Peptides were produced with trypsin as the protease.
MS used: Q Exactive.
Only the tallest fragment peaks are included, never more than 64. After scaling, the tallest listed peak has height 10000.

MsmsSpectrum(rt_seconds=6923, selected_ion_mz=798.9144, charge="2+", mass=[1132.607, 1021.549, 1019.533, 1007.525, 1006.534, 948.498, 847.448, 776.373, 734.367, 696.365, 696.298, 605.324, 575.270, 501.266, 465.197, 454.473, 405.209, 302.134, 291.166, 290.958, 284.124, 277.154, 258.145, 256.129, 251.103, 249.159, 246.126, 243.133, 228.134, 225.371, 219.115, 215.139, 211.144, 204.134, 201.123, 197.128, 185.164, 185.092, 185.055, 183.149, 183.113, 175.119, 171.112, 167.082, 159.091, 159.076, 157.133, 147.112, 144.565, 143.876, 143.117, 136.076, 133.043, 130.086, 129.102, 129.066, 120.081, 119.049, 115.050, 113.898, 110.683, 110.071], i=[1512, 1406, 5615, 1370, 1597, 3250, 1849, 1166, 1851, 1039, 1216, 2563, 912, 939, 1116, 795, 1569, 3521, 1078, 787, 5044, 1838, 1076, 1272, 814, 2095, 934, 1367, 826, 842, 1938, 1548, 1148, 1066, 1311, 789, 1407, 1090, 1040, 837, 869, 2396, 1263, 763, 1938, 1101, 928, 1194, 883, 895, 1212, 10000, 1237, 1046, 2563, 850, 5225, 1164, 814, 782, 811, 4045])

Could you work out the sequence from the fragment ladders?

The 2+ precursor ion, m/z 798.9144, has neutral mass 1595.814 Da.

y series, read from the C-terminus, starting from water plus a proton (19.018):
y1 147.112: +128.094 = K
y2 204.134: +57.022 = G
y3 291.166: +87.032 = S
y4 405.209: +114.043 = N
y6 605.324: +200.115 = a gap that may be L/I + S, or T + V (this step gives no order)
y7 734.367: +129.043 = E
y8 847.448: +113.081 = L/I
y9 948.498: +101.050 = T
y10 1019.533: +71.035 = A
Delta (MH+ - last y): 577.29 = a gap that this step does not resolve

We read the b series from the N-terminus, starting from a proton (1.007):
b(n) 302.134: +301.127 = a gap that this step does not resolve
b(n) 465.197: +163.063 = Y

Between the cleavages of b 465.197 and y 1019.533, by the precursor mass: 113.10 = L/I

From these steps alone: (301.127 Da)YLATLE(200.115 Da)NSGK. Mass does not tell L from I, so L stands for either.

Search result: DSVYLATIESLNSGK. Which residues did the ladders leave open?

The gap of 301.127 is DSV, calculated 301.127.
The gap of 200.115 is SL, calculated 200.116.
Its calculated mass is 1595.804 Da, and the precursor gives 1595.814.

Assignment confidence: 0.90
Peak labels:
imm. Y 136.076
y10 1019.533
b3-H2O 284.124
b3 302.134
y9 948.498
y1-H2O 129.102
y6 605.324
internal-YL-CO 249.159
y7 734.367
y8 847.448
internal-YL 277.154
y4 405.209
internal-TI 215.139
internal-IE 243.133
internal-SL 201.123
y1 147.112
b4 465.197
y3 291.166
y2 204.134
y1-NH3 130.086
b2-H2O 185.055
y5-NH3 501.266
internal-SL-H2O 183.113
internal-LN 228.134
internal-TI-H2O 197.128